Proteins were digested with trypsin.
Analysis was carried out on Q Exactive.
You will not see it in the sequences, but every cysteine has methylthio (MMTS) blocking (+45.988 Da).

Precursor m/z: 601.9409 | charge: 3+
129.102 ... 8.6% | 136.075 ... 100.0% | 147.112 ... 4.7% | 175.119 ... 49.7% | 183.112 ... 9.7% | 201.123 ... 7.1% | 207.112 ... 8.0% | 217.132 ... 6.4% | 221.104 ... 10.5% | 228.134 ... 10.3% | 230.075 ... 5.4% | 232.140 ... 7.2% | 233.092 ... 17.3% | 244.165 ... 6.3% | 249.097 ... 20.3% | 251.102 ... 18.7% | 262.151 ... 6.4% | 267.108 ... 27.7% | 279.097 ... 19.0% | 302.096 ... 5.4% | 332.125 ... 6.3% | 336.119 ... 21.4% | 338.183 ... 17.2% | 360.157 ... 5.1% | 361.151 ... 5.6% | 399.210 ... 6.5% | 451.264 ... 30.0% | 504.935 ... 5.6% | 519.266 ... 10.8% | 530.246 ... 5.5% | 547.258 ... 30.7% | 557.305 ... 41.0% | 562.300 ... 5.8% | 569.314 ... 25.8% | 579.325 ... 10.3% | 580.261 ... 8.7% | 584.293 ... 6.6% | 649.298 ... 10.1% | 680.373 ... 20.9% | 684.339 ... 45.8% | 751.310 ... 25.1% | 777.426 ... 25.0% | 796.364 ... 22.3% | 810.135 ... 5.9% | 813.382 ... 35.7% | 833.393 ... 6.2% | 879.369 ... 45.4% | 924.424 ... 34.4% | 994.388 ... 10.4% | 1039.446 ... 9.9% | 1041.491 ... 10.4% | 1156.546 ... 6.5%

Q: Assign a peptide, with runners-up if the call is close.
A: LNDSFADDLEN(deam)GLHSR (prob. 0.99)

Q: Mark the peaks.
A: 175.119 [y1 +R]; 262.151 [y2 +S]; 399.210 [y3 +H]; 569.314 [y5 +GL]; 684.339 [y6 +N(deam)]; 813.382 [y7 +E]; 1041.491 [y9 +DL]; 228.134 [b2 +LN]; 796.364 [y7-NH3]; 302.096 [ADD internal]; 338.183 [LHS internal]

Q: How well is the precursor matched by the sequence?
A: Theoretical m/z 601.9430; mass error -3.5 ppm.

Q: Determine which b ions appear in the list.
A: b2.

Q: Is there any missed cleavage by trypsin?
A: No site was missed.

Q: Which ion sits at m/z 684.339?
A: m/z: 684.339 | Ion: y6 | Description: the last 6 residues (NGLHSR), charge 1+